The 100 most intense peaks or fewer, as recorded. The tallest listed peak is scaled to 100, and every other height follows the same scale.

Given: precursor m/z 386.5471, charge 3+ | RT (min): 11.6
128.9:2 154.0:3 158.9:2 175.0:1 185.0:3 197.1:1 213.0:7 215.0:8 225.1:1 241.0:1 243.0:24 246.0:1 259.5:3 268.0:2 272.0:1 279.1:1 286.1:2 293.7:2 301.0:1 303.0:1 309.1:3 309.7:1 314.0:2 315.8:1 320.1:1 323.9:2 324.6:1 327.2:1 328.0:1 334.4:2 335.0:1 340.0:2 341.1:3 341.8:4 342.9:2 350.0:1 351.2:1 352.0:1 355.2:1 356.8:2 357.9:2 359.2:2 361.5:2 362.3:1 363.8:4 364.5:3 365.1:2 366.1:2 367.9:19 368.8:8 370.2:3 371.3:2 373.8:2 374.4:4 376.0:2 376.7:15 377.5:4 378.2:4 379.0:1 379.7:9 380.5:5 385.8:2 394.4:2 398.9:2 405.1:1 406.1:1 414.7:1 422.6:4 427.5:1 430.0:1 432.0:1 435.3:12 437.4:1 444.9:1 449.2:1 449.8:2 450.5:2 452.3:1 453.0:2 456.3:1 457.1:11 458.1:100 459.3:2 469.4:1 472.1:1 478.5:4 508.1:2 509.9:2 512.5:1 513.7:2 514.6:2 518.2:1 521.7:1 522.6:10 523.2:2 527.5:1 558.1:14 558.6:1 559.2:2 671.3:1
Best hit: ELAEEAARLR (prob. 98%)
Modified residues: none; Chemical formula: C48H84N16O17; Calculated monoisotopic mass: 1156.6200 Da; Precursor mass error: -0.5 ppm; Explained intensity: 34%; Bond coverage: 1 of 9; Protein match: Plectin (PLEC, Q15149); Position in protein: 1935-1944; Organism: Homo sapiens; Neutral mass: 1156.619 Da; Stretches of unproven order: E1-L2, A3-R10
Explained peaks: 458.1 y8^2, 243.0 b2, 215.0 a2

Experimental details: The material is from Homo sapiens. Proteins were cut into peptides with trypsin. Data were collected on LTQ Orbitrap Velos. Fragments were measured at unit resolution, so match them within 0.5 m/z.